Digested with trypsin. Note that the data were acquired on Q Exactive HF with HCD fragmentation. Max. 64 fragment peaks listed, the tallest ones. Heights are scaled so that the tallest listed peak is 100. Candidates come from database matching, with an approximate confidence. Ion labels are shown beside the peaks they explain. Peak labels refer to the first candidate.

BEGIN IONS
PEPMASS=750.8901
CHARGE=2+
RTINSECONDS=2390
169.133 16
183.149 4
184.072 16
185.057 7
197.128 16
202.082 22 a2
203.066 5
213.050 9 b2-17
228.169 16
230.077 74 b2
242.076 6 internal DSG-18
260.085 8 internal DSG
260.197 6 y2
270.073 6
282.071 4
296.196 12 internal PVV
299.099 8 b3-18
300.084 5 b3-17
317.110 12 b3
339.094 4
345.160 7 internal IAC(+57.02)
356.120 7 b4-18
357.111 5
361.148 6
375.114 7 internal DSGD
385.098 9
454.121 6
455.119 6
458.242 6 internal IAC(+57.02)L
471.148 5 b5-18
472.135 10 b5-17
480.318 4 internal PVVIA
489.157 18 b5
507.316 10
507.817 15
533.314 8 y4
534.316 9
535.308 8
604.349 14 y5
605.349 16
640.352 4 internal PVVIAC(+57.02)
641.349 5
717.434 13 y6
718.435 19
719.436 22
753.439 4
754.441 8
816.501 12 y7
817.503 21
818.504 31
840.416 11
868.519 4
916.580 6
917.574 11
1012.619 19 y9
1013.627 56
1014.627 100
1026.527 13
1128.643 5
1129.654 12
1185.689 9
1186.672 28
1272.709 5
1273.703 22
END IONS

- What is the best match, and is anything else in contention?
  NDSGDPVVIAC(+57.02)LIK
Probability: 0.99

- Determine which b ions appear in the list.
  b2, b3 and b5.

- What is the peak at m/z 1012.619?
  That peak, m/z 1012.619, is y9: the last 9 residues (PVVIACLIK), charge 1+.

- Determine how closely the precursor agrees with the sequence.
  The calculated value is m/z 750.8900, and the resulting error is +0.2 ppm.

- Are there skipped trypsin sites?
  The peptide contains none.